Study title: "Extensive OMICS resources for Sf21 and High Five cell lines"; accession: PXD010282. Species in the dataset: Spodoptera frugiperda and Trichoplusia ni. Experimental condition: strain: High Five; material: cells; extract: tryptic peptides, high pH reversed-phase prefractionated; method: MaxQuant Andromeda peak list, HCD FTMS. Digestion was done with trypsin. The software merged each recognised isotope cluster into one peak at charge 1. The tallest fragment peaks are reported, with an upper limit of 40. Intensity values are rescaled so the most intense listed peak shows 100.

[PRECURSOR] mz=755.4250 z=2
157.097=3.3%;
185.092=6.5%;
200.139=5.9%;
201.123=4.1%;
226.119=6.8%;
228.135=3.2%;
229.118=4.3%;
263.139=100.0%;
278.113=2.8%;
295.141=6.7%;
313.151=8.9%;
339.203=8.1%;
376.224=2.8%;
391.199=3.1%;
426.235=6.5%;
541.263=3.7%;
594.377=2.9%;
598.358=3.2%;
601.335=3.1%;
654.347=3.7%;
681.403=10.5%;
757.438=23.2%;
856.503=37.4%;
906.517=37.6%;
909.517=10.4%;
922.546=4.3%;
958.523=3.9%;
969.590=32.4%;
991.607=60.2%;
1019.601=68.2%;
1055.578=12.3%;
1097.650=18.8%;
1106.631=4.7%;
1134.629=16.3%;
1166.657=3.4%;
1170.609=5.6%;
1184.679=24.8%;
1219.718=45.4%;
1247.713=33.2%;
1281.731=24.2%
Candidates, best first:
1. LDPSQLVRPQIPF [0.99]
Mods: none
Precursor error: +0.2 ppm
Bonds covered: 9 of 12
Source protein: Ubiquitin carboxyl-terminal hydrolase (LOC113501723, A0A7E5WEZ2)
Location: 507-519
Protein's organism: Trichoplusia ni
Termini: one end was not made by the enzyme
Residues whose order the peaks leave open: L1-D2, P9-Q10, P12-F13
Interpreted peaks:
| m/z | ion |
|---|---|
| 157.097 | PS-CO internal |
| 185.092 | PS internal |
| 201.123 | a2 |
| 226.119 | PQ internal |
| 229.118 | b2 |
| 263.139 | y2 |
| 295.141 | PSQ-H2O internal |
| 313.151 | PSQ internal |
| 339.203 | PQI internal |
| 376.224 | y3 |
| 426.235 | PSQL internal |
| 541.263 | b5 |
| 601.335 | y5 |
| 654.347 | b6 |
| 681.403 | PSQLVR internal |
| 757.438 | y6 |
| 856.503 | y7 |
| 909.517 | b8 |
| 969.590 | y8 |
| 1097.650 | y9 |
| 1106.631 | a10 |
| 1134.629 | b10 |
| 1184.679 | y10 |
| 1219.718 | a11 |
| 1247.713 | b11 |
| 1281.731 | y11 |